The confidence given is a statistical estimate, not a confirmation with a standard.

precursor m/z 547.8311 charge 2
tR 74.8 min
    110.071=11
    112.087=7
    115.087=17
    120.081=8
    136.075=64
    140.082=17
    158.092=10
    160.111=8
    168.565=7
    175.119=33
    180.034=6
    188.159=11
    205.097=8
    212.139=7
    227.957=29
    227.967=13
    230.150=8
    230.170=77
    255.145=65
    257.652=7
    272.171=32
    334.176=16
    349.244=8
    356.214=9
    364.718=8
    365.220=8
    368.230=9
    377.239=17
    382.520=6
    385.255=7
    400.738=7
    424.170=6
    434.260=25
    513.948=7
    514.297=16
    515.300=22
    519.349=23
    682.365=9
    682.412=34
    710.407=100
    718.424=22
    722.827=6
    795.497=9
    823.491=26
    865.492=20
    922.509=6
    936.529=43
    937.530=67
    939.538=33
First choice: (+229.16)-FGLYLPR [95%]
Modified residues: a TMT 6/10/11-plex tag on the N-terminus; Theoretical neutral mass: 1093.6487 Da; Error: -1.0 ppm; Cleavages seen: 5 of 6; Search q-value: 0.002; Stretches of unproven order: L3-Y4
Peak annotations: 175.119 y1 +R; 272.171 y2 +P; 385.255 y3 +L; 718.424 y6 +GLY; 377.239 b1 +(+229.16)-F; 434.260 b2 +G; 710.407 b4 +LY; 823.491 b5 +L; 158.092 y1-NH3; 255.145 y2-NH3; 368.230 y3-NH3; 349.244 a1; 519.349 a3; 682.412 a4; 795.497 a5; 334.176 internal GLY; 112.087 Imm-R-NH3; 120.081 Imm-F; 136.075 Imm-Y; 230.170 tag ion

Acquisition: Taxon: Drosophila melanogaster. The sample: material: embryos; time: 18-24 h after egg laying; extract: anti-HA immunoprecipitation; mixed conditions: BRWD3-HA IP and Oregon-R control IP, 3 replicates each. Proteins were digested with trypsin. Acquired on Orbitrap Fusion with HCD.